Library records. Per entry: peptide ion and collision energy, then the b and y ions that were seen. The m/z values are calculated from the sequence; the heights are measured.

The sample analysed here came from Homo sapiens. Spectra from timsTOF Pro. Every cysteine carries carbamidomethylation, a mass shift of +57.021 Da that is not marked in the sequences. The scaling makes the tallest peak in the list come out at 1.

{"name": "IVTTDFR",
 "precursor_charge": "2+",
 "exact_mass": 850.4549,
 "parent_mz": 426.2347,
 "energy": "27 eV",
 "Mz": [322.19,437.21,538.26,639.31,738.38],
 "intensity": [0.279,0.189,0.237,1.000,0.329],
 "label": ["y2","y3","y4","y5","y6"]}

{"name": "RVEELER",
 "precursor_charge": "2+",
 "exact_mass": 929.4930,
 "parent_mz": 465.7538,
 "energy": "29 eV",
 "Mz": [417.25,514.26,546.29,627.35,675.33,756.39,774.40],
 "intensity": [0.556,0.771,0.471,0.458,0.235,1.000,0.307],
 "label": ["y3","b4","y4","b5","y5","b6","y6"]}

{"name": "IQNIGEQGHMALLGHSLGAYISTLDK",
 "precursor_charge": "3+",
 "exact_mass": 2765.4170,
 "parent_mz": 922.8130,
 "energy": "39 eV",
 "Mz": [356.19,469.28,476.27,652.85,655.34,681.36,843.92,895.48,910.49,967.51,992.52,1056.55,1102.57,1149.58,1196.61,1206.12,1263.14,1361.71],
 "intensity": [0.484,0.408,0.324,0.521,0.507,0.268,0.404,0.451,0.366,0.230,0.432,0.573,0.324,0.413,0.380,0.498,1.000,0.122],
 "label": ["b3","b4","y4","y12^2","b6","y13^2","b16^2","y17^2","y8","y9","y19^2","y20^2","b21^2","y22^2","b23^2","y23^2","y24^2","y13"]}

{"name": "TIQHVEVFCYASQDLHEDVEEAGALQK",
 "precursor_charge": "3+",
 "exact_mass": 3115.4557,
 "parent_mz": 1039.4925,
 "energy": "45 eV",
 "Mz": [557.77,579.32,587.35,719.86,807.44,884.92,954.50,1081.99,1086.99,1269.58,1319.11,1387.64,1421.65,1451.67],
 "intensity": [0.944,0.852,0.528,0.917,0.083,0.796,0.222,0.565,0.796,0.694,0.602,0.361,1.000,0.796],
 "label": ["b9^2","b5","y6","y13^2","b7","y16^2","b8","y19^2","b18^2","y22^2","y23^2","y24^2","b25^2","y25^2"]}

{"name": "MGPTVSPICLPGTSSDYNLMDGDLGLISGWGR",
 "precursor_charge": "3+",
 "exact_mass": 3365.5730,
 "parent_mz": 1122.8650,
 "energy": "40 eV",
 "Mz": [418.22,475.24,486.24,562.27,573.27,675.36,745.38,783.41,788.44,845.46,943.44,958.55,1056.52,1107.51,1130.60,1156.04,1212.58,1245.62,1292.59,1311.64,1376.66,1397.66],
 "intensity": [0.576,0.381,0.373,0.618,0.966,0.932,0.915,1.000,0.763,0.779,0.525,0.347,0.745,0.652,0.432,0.424,0.695,0.898,0.517,0.779,0.076,0.169],
 "label": ["y3","y4","b5","y5","b6","y6","y14^2","b8","y7","y8","b9","y9","b10","y21^2","y11","y22^2","y23^2","y12","y24^2","b13","y13","y26^2"]}

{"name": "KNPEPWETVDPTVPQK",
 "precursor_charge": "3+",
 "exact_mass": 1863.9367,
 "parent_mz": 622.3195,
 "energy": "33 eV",
 "Mz": [243.15,372.22,469.24,471.29,492.77,566.29,669.39,698.86,747.37,752.37,784.42,881.42,883.49,982.46,984.54,1196.56],
 "intensity": [1.000,0.720,0.466,0.591,0.767,0.306,0.871,0.819,0.254,0.622,0.632,0.228,0.420,0.316,0.270,0.440],
 "label": ["b2","y3","b4","y4","y9^2","b5","y6","y12^2","b13^2","b6","y7","b7","y8","b8","y9","b10"]}

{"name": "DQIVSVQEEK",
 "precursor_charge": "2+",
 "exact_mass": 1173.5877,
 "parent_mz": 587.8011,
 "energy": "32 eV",
 "Mz": [244.09,276.16,357.18,405.20,456.25,533.26,543.28,632.33,719.36,818.43,931.51],
 "intensity": [1.000,0.296,0.646,0.431,0.361,0.285,0.913,0.288,0.876,0.733,0.445],
 "label": ["b2","y2","b3","y3","b4","y4","b5","y5","y6","y7","y8"]}

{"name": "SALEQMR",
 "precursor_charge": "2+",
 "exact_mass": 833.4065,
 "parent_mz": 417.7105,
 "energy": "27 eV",
 "Mz": [306.16,434.22,563.26,676.34,747.38],
 "intensity": [0.188,0.328,1.000,0.771,0.214],
 "label": ["y2","y3","y4","y5","y6"]}